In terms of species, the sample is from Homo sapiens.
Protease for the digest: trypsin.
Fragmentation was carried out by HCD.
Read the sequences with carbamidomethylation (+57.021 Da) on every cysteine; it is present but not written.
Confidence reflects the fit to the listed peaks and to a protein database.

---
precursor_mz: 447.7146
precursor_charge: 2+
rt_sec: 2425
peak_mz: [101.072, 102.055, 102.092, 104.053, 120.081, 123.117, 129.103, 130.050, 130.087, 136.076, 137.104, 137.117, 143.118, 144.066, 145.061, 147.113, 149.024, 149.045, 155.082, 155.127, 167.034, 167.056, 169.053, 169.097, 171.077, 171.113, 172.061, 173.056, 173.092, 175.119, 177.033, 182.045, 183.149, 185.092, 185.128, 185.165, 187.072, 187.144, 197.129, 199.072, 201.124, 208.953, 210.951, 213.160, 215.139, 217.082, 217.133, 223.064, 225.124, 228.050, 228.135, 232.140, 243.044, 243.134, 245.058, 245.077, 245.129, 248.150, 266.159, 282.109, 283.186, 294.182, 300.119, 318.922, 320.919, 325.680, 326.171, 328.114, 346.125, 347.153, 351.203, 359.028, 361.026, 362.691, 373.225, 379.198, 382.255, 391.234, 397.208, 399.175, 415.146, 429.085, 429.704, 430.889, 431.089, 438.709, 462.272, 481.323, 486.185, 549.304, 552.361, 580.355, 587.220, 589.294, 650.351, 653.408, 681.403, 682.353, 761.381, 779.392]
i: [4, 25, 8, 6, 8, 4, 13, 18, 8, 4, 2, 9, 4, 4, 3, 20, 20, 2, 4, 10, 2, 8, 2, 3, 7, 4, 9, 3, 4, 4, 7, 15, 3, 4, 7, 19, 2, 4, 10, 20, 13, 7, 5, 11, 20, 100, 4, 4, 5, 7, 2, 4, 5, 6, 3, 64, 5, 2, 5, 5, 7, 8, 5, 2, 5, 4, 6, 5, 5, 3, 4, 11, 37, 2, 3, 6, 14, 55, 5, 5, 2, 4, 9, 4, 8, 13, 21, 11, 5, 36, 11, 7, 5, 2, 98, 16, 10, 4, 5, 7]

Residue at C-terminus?
Lysine (K).

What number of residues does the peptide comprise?
Length: 8 residues.

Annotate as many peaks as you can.
mz,ion
147.113,y1 +K
294.182,y2 +F
391.234,y3 +P
462.272,y4 +A
549.304,y5 +S
650.351,y6 +T
325.680,y6^2
779.392,y7 +E
245.077,b2 +N[+0.9840]E
346.125,b3 +T
129.103,y1-H2O
130.087,y1-NH3
373.225,y3-H2O
761.381,y7-H2O
228.050,b2-NH3
328.114,b3-H2O
415.146,b4-H2O
486.185,b5-H2O
217.082,a2
438.709,precursor-H2O^2
169.097,int AP
217.133,int PF-CO
245.129,int PF
102.055,immonium E
120.081,immonium F

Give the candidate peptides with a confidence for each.
1) N[+0.9840]ETSAPFK	0.99